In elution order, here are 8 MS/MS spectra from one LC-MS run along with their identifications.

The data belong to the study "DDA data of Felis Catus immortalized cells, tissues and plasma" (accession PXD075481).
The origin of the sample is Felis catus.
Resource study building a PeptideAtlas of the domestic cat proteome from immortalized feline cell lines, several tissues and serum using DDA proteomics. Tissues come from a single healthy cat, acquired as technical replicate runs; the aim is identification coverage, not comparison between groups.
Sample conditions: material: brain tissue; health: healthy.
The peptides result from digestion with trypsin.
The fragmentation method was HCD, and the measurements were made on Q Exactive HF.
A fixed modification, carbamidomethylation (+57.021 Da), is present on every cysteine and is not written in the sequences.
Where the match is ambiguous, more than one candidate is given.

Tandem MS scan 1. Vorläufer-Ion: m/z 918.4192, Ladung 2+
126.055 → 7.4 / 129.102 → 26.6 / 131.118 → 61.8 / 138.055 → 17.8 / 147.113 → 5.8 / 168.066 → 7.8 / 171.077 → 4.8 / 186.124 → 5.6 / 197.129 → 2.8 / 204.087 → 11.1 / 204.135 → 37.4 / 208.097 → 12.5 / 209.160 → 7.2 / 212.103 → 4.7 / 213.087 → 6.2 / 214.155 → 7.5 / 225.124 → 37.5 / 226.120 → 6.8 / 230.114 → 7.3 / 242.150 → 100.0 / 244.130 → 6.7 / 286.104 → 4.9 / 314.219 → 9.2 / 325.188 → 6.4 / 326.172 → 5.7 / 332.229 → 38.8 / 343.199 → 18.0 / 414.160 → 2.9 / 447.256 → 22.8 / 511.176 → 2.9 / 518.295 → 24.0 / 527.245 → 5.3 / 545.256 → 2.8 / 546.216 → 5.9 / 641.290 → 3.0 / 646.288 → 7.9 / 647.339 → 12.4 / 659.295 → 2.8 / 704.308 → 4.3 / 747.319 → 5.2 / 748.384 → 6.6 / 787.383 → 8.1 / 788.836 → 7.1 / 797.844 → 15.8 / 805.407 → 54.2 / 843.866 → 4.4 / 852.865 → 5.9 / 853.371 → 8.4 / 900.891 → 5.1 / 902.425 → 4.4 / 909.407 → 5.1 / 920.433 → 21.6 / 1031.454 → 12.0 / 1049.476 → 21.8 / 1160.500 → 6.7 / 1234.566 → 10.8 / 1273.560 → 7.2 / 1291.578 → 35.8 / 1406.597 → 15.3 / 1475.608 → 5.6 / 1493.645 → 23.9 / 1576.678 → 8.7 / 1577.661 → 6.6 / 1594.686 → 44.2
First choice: LQTSDGGQEDGTEADKGK
Reliability: confident
Next best: nothing close
Modifications: none
Formula: C72H118N22O34
Precursor error: +3.1 ppm
Source protein: Ion transport domain-containing protein (TRPV2, A0ABI7XUU4)
What each peak is:
147.113: y1
204.135: y2
332.229: y3
447.256: y4
518.295: y5
647.339: y6
748.384: y7
805.407: y8
920.433: y9
1049.476: y10
1234.566: y12
1291.578: y13
646.288: y13(2+)
1406.597: y14
1493.645: y15
747.319: y15(2+)
1594.686: y16
797.844: y16(2+)
242.150: b2
343.199: b3
545.256: b5
659.295: b7
129.102: y1-H2O
186.124: y2-H2O
314.219: y3-H2O
902.425: y9-H2O
1031.454: y10-H2O
1160.500: y11-NH3
1273.560: y13-H2O
1475.608: y15-H2O
1576.678: y16-H2O
1577.661: y16-NH3
788.836: y16-H2O(2+)
852.865: y17-H2O(2+)
853.371: y17-NH3(2+)
225.124: b2-NH3
325.188: b3-H2O
326.172: b3-NH3
527.245: b5-H2O
641.290: b7-H2O
214.155: a2
909.407: prec-H2O(2+)
212.103: int. QT-H2O
230.114: int. QT
244.130: int. DK

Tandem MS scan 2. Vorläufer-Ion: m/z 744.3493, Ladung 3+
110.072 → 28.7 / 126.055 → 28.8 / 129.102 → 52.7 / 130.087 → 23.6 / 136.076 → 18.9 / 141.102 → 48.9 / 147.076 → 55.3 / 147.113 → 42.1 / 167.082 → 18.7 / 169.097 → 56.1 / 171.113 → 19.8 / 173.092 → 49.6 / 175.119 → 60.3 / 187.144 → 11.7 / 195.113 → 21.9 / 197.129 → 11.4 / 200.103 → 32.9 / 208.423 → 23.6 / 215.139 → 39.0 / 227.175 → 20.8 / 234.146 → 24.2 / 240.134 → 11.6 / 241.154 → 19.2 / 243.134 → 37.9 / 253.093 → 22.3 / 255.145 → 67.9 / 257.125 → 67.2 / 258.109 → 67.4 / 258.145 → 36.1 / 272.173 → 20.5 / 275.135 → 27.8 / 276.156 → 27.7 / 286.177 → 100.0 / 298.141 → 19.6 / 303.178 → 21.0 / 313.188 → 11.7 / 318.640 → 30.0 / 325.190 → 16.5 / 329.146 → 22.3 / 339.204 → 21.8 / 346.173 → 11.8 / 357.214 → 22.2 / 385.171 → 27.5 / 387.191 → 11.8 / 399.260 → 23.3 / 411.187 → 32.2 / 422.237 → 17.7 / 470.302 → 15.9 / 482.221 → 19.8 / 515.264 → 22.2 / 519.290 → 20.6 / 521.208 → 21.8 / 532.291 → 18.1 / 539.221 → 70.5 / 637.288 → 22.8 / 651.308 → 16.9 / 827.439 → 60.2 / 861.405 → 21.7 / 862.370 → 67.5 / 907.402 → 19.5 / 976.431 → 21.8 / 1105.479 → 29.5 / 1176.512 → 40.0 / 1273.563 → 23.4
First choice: HDASQPPPLNPSQPANCADSK
Reliability: probable
Next best: nothing close
Modifications: only the fixed ones
Formula: C92H143N29O34S
Precursor error: +8.4 ppm
Source protein: SH3 and multiple ankyrin repeat domains 2 (SHANK2, A0ABI7W471)
What each peak is:
147.113: y1
234.146: y2
862.370: y8
253.093: b2
539.221: b5
318.640: b6(2+)
129.102: y1-H2O
130.087: y1-NH3
521.208: b5-H2O
110.072: immonium H

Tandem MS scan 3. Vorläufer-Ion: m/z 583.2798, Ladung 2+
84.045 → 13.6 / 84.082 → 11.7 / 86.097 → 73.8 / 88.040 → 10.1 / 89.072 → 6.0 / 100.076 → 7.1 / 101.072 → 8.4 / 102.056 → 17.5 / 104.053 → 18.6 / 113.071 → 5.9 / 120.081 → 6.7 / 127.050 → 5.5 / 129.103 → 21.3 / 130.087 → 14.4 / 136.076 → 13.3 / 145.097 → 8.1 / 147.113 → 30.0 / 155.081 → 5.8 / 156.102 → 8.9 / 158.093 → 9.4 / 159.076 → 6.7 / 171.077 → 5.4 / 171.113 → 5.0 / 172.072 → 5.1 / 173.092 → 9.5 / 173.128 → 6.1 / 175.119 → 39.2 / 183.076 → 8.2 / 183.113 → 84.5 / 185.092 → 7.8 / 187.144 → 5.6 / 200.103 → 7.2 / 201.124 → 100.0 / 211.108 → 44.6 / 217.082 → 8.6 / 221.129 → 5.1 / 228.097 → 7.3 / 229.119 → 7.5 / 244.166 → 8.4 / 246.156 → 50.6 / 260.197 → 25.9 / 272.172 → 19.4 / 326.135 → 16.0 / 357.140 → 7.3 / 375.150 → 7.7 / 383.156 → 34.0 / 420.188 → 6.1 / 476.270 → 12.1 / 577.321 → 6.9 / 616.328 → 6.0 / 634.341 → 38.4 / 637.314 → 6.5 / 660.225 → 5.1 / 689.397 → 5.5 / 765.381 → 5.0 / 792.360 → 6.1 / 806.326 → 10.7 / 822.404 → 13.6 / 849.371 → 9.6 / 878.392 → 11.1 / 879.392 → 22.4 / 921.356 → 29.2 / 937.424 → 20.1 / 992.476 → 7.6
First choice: EVDGMGTSEIK
Reliability: confident
Next best: nothing close
Modifications: none
Formula: C47H80N12O20S
Precursor error: +10.1 ppm
Source protein: Ryanodine receptor 2 (RYR2, A0ABI7YEV1)
What each peak is:
147.113: y1
260.197: y2
476.270: y4
577.321: y5
634.341: y6
765.381: y7
822.404: y8
937.424: y9
229.119: b2
129.103: y1-H2O
130.087: y1-NH3
616.328: y6-H2O
211.108: b2-H2O
326.135: b3-H2O
383.156: b4-H2O
102.056: a1
201.124: a2
159.076: int. GT
217.082: int. SE
375.150: int. GTSE
84.045: immonium E-H2O
84.082: immonium K-NH3
86.097: immonium L/I
88.040: immonium D
104.053: immonium M

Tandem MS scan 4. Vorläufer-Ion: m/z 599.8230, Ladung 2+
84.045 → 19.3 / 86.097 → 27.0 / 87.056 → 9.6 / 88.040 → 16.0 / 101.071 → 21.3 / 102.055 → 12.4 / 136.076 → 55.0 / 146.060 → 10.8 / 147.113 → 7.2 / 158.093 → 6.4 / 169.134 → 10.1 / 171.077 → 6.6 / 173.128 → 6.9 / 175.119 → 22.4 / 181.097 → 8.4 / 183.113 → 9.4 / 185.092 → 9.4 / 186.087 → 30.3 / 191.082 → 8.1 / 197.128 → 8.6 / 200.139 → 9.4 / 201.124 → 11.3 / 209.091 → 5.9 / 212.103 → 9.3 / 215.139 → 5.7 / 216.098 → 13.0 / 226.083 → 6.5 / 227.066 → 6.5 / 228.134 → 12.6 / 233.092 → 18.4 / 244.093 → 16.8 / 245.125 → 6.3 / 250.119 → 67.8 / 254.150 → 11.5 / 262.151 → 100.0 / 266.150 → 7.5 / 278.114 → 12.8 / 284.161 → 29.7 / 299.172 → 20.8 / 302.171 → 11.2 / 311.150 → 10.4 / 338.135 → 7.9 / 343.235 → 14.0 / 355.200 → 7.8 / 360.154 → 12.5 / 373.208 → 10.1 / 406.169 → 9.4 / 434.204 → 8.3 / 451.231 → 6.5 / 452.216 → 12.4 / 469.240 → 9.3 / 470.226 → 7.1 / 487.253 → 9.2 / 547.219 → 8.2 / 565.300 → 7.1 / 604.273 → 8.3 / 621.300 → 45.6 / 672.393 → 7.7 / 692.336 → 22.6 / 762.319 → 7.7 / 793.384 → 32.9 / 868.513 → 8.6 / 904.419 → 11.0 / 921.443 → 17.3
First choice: NESPVLSEPVK
Reliability: probable
Next best: nothing close
Modifications: none
Formula: C52H87N13O19
Precursor error: +6.1 ppm
Source protein: Microtubule associated protein 6 (MAP6, A0ABI7ZTN6)
What each peak is:
147.113: y1
343.235: y3
672.393: y6
868.513: y8
244.093: b2
226.083: b2-H2O
227.066: b2-NH3
87.056: a1
216.098: a2
84.045: immonium E-H2O
86.097: immonium L/I
102.055: immonium E

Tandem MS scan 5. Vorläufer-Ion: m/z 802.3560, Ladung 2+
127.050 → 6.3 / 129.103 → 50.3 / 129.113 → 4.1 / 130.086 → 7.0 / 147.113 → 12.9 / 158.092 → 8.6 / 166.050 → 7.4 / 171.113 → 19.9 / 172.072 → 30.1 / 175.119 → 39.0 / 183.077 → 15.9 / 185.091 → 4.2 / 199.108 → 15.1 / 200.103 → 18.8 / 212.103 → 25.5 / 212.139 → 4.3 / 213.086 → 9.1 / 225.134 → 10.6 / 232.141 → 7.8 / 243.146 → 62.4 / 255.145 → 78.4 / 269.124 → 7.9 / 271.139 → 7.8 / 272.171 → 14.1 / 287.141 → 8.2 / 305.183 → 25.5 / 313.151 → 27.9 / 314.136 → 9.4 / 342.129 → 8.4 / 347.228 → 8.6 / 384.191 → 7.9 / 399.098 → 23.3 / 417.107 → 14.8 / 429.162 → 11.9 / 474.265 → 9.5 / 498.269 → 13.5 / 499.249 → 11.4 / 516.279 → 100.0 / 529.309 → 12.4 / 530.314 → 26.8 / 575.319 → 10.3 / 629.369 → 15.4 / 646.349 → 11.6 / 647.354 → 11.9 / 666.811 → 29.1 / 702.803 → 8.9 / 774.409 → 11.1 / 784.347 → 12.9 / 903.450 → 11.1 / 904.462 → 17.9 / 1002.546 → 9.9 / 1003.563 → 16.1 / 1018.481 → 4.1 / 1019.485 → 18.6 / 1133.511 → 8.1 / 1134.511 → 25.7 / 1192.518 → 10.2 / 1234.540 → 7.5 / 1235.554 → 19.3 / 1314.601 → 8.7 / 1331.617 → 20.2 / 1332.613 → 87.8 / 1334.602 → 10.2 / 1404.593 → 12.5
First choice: AQPDEEDEDEVSLK
Reliability: probable
Next best: nothing close
Modifications: none
Formula: C65H102N16O31
Precursor error: +4.8 ppm
Source protein: peptidylprolyl isomerase (FKBP15, A0ABI7XK89)
What each peak is:
147.113: y1
347.228: y3
1192.518: y10
1404.593: y12
702.803: y12(2+)
200.103: b2
129.103: y1-H2O
130.086: y1-NH3
183.077: b2-NH3

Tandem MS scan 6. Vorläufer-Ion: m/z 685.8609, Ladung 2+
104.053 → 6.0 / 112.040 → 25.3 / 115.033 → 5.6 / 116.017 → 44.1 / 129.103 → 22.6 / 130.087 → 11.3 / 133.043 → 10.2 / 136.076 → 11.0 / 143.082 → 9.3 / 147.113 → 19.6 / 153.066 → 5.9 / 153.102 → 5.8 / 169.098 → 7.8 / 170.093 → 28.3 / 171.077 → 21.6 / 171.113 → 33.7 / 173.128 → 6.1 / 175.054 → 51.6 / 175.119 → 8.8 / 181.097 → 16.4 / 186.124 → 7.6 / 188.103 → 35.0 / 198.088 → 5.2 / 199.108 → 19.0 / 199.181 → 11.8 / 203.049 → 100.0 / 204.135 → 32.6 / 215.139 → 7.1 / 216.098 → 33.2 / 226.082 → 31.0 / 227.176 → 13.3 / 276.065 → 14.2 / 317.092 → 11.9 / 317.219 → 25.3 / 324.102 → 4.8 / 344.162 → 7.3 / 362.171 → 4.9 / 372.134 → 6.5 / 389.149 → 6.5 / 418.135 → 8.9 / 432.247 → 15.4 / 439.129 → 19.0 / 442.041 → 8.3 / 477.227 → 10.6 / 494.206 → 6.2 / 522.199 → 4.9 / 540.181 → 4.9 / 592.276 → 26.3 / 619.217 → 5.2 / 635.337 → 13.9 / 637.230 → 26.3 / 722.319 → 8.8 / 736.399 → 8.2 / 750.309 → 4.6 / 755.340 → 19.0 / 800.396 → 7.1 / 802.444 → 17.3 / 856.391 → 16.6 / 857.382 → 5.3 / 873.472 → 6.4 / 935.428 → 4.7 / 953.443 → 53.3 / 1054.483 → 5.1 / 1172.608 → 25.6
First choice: TPPAMAPASLTSAR
Reliability: probable
Next best: nothing close
Modifications: none
Formula: C58H99N17O19S
Precursor error: +3.5 ppm
Source protein: Spt5 C-terminal domain-containing protein (SRRM2, A0ABI7WIZ0)
What each peak is:
175.119: y1
802.444: y8
873.472: y9
1172.608: y12
635.337: y13(2+)
199.108: b2
181.097: b2-H2O
171.113: a2
104.053: immonium M

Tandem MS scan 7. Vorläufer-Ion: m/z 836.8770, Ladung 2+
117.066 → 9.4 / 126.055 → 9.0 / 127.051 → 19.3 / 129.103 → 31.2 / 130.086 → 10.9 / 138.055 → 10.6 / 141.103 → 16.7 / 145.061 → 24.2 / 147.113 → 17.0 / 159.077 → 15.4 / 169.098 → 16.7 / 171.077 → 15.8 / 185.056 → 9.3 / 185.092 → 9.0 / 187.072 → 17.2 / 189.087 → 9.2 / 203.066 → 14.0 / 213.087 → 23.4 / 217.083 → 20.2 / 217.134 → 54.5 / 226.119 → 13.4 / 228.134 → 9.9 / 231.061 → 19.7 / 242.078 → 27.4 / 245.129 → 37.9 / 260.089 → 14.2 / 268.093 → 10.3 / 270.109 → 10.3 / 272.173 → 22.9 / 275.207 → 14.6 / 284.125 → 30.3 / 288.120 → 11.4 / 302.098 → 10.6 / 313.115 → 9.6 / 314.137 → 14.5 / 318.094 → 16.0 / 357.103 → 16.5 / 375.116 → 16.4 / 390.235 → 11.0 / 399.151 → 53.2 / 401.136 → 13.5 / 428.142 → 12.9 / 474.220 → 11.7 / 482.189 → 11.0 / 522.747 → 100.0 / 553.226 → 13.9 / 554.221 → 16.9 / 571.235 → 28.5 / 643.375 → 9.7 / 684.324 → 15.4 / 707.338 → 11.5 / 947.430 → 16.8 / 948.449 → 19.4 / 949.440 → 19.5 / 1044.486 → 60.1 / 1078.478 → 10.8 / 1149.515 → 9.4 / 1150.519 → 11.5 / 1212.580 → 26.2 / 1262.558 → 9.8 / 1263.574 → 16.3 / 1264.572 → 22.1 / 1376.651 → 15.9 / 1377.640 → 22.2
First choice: SEPFPAPPEDDTATAK
Reliability: probable
Next best: nothing close
Modifications: none
Formula: C73H109N17O28
Precursor error: -13.9 ppm
Source protein: Katanin p80 WD40 repeat-containing subunit B1 (KATNB1, A0ABI7W050)
What each peak is:
147.113: y1
390.235: y4
947.430: y9
474.220: y9(2+)
1044.486: y10
522.747: y10(2+)
1212.580: y12
217.083: b2
314.137: b3
129.103: y1-H2O
130.086: y1-NH3
189.087: a2
270.109: int. DTA-H2O
288.120: int. DTA

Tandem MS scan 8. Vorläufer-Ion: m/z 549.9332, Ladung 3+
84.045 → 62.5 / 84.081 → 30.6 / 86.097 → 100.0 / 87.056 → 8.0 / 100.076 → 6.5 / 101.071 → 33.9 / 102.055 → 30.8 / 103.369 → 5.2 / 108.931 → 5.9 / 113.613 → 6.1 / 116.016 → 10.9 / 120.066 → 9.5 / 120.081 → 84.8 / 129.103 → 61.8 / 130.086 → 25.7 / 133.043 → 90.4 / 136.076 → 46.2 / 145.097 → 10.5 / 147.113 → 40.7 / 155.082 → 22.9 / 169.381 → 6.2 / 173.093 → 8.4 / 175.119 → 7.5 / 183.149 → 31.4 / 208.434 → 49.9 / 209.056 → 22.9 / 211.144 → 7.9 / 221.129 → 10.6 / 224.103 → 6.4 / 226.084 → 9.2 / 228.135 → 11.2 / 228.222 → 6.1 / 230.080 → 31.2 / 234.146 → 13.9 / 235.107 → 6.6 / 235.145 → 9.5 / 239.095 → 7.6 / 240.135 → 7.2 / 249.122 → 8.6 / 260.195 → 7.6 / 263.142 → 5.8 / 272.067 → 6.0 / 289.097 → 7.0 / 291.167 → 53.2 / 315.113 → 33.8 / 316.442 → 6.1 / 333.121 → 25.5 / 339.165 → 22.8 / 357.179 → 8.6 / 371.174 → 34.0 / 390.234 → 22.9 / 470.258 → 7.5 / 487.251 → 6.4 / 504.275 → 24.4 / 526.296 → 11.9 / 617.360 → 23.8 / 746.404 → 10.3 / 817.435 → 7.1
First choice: ATCPLCQAELNVGSK
Reliability: confident
Next best: nothing close
Modifications: only the fixed ones
Formula: C67H114N20O24S2
Precursor error: +1.3 ppm
Source protein: Zinc finger piccolo-type domain-containing protein (BSN, A0ABI7ZKT6)
What each peak is:
147.113: y1
234.146: y2
291.167: y3
390.234: y4
504.275: y5
617.360: y6
746.404: y7
817.435: y8
173.093: b2
333.121: b3
129.103: y1-H2O
130.086: y1-NH3
487.251: y5-NH3
155.082: b2-H2O
315.113: b3-H2O
145.097: a2
339.165: int. ELN-H2O
357.179: int. ELN
371.174: int. CPL
84.045: immonium E-H2O
84.081: immonium K-NH3
86.097: immonium L/I
87.056: immonium N
101.071: immonium Q
102.055: immonium E
133.043: immonium C(cam)